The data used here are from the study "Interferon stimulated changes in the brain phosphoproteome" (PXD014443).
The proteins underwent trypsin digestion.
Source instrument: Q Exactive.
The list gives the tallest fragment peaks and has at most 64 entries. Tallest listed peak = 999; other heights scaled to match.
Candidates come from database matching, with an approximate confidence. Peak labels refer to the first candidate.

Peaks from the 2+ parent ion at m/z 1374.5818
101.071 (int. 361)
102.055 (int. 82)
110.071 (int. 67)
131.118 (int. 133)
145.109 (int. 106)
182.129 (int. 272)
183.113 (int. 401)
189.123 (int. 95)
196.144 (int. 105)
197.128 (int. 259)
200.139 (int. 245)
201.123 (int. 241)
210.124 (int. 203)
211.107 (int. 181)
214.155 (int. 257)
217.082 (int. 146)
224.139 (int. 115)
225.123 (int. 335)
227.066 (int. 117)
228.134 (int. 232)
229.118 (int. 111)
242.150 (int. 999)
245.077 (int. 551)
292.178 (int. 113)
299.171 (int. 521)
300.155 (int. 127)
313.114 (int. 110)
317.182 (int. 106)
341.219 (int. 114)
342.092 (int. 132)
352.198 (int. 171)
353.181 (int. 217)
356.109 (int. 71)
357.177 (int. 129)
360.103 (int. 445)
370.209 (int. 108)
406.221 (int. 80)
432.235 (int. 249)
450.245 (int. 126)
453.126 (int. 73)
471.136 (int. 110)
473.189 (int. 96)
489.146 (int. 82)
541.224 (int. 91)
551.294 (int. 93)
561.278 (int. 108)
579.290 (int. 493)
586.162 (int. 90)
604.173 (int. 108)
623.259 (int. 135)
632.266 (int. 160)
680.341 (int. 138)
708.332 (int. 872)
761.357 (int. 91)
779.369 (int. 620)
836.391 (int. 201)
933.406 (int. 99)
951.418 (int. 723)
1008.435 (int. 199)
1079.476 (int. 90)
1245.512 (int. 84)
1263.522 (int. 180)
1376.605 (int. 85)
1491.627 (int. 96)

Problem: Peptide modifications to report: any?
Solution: Yes, it is modified: an iTRAQ 4-plex tag on the N-terminus and phosphorylation on S11.

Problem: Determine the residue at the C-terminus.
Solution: Residue: alanine (A).

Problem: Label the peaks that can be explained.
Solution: 189.123 = y2 +VA | 317.182 = y3 +Q | 292.178 = b1 +[iTRAQ4plex]-F | 450.245 = b3 +GT | 579.290 = b4 +E | 708.332 = b5 +E | 779.369 = b6 +A | 836.391 = b7 +G | 951.418 = b8 +D | 1008.435 = b9 +G | 1079.476 = b10 +A | 299.171 = y3-H2O | 300.155 = y3-NH3 | 432.235 = b3-H2O | 561.278 = b4-H2O | 761.357 = b6-H2O | 933.406 = b8-H2O | 1263.522 = b12-H3PO4 | 1376.605 = b13-H3PO4 | 1491.627 = b14-H3PO4 | 551.294 = a4 | 680.341 = a5 | 341.219 = internal IQV | 342.092 = internal DED-H2O | 357.177 = internal DLQ | 360.103 = internal DED | 370.209 = internal QIQ | 473.189 = internal DLDE | 489.146 = internal DEDE | 101.071 = imm Q | 102.055 = imm E | 145.109 = whole tag

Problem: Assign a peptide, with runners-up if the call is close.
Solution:
#1 [iTRAQ4plex]-FGTEEAGDGAS[Phospho]DLDEDEDLQIQVA (near certain)

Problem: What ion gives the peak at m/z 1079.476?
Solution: The ion b10 accounts for m/z 1079.476: the first 10 residues (FGTEEAGDGA), charge 1+.

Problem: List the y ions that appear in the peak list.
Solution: y2 and y3.

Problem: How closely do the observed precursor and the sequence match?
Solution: Error in ppm: +1.2 (calculated m/z 1374.5801).